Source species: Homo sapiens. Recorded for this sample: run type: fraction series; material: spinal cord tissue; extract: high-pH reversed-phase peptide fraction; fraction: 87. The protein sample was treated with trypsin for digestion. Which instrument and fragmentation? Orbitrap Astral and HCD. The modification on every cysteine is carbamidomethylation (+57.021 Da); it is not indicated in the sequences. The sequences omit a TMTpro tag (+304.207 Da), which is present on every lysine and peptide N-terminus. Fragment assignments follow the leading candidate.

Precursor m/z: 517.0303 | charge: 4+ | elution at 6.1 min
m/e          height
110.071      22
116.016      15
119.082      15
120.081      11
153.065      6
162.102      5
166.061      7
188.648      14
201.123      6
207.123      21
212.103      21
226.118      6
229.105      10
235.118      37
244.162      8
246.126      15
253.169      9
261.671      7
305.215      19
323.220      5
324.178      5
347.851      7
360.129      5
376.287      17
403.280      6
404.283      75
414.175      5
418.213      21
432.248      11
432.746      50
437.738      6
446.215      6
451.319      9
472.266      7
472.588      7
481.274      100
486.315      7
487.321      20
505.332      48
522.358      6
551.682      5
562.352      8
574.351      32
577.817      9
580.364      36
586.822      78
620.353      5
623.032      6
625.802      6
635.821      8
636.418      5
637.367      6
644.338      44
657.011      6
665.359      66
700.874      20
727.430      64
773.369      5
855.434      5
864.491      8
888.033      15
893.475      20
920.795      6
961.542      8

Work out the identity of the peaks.
110.07  Imm-H
120.08  Imm-F
207.12  int. PH-CO
212.10  int. PN
235.12  int. PH
305.22  whole tag
376.29  a1
404.28  b1
414.18  int. HFE
432.75  y4++
446.22  int. PNPH
451.32  y1
472.27  y5-H2O++
481.27  y5++
487.32  b2-H2O
505.33  b2
562.35  y2-H2O
577.82  y7-H2O++
580.36  y2
586.82  y7++
635.82  y8-NH3++
637.37  a3
644.34  y8++
665.36  b3
700.87  y9++
727.43  y3
864.49  y4
893.48  b5
961.54  y5

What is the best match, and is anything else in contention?
VTCLDPNPHFEK (0.99)